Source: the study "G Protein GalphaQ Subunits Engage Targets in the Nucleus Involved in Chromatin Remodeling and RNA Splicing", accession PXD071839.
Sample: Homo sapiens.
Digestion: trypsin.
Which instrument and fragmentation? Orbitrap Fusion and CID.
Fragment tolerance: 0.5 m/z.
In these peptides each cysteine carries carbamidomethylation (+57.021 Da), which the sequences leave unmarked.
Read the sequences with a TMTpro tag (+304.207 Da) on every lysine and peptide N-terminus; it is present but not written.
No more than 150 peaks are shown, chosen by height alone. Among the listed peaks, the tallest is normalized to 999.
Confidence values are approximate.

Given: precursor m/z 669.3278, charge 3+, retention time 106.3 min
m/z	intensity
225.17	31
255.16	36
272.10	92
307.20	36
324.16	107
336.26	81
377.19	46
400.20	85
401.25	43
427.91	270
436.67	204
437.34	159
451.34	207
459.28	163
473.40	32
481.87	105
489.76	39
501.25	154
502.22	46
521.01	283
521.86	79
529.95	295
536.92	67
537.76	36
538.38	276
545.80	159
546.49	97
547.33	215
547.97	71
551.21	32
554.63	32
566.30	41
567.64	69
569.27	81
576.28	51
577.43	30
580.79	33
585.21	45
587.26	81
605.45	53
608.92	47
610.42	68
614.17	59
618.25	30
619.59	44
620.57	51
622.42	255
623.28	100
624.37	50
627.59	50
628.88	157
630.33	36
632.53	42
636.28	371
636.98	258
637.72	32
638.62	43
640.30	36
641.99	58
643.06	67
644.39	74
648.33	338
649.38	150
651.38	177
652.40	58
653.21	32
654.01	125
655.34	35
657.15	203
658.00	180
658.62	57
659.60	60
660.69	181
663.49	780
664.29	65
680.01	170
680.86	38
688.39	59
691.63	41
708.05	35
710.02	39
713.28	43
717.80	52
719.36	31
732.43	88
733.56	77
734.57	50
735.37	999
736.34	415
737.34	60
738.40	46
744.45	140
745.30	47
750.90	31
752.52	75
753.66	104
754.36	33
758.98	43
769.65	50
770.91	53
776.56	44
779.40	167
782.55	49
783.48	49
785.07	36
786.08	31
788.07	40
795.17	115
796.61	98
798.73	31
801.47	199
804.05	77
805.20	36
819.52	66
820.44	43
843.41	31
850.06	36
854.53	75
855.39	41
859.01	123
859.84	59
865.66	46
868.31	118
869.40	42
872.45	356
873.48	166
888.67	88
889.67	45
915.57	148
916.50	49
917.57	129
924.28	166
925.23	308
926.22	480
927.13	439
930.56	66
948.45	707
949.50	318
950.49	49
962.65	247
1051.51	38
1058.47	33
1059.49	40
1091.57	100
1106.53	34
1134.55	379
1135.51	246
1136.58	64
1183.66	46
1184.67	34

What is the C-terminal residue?
Arginine, written R.

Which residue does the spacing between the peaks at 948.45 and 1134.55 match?
They sit 186.10 apart, and that matches tryptophan (W) (residue mass 186.08).

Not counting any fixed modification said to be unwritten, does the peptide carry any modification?
No.

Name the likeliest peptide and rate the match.
YTYSEWHSFTQPR
Assignment confidence: very high, 99%

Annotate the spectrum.
735.37 (y6), 663.49 (prec-H2O(3+)), 948.45 (b5), 736.34 (y6 iso1), 1134.55 (b6), 636.28 (b7(2+)), 872.45 (y7), 648.33 (y5), 949.50 (b5 iso1), 529.95 (y8(2+)), 427.91 (y7-H2O(2+)), 1135.51 (b6 iso1), 436.67 (y7(2+)), 801.47 (b4-H2O), 680.01 (b8(2+)), 873.48 (y7 iso1), 501.25 (y4), 649.38 (y5 iso1), 744.45 (b9-H2O(2+)), 859.01 (b11-H2O(2+)), 753.66 (b9(2+)), 272.10 (y2), 732.43 (b3), 400.20 (y3), 569.27 (b2), 502.22 (y4 iso1), 630.33 (y5-H2O), 1058.47 (y8), 719.36 (y11(2+))

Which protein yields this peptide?
Desmocollin-2 (DSC2, Q02487), residues 821 to 833; it is shared, with other genes numbering 1.

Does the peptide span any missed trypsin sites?
No, none.

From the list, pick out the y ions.
y2, y3, y4, y5, y6, y7, y8 and y11.